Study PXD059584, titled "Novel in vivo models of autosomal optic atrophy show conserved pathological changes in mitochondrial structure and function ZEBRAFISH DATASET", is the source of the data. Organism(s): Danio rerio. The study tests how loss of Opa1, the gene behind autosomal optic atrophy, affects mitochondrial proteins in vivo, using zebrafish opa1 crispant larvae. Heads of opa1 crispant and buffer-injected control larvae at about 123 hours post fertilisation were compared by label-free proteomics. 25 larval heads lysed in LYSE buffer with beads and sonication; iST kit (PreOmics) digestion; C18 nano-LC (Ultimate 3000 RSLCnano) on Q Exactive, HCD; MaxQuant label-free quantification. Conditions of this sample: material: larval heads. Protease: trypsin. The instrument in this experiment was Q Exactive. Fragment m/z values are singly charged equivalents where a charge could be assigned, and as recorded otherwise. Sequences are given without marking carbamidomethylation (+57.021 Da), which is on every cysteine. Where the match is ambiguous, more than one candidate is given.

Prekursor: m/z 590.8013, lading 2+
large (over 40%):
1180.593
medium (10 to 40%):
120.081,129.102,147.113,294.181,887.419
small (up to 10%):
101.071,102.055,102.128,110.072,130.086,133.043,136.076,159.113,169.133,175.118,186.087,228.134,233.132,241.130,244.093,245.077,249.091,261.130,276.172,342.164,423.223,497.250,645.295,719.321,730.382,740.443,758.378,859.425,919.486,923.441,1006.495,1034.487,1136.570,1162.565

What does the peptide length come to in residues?
Length: 10 residues.

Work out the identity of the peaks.
147.113 [y1], 294.181 [y2], 423.223 [y3], 923.441 [y8], 645.295 [b6], 758.378 [b7], 887.419 [b8], 1034.487 [b9], 129.102 [y1-H2O], 130.086 [y1-NH3], 276.172 [y2-H2O], 241.130 [b2-NH3], 730.382 [a7], 859.425 [a8], 1006.495 [a9], 1180.593 [p], 102.055 [imm. E], 120.081 [imm. F]

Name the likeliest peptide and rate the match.
1) TRSENGLEFK: 99%

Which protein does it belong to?
Non-selective voltage-gated ion channel VDAC1 (vdac1, Q6NWC1), residues 33 to 42.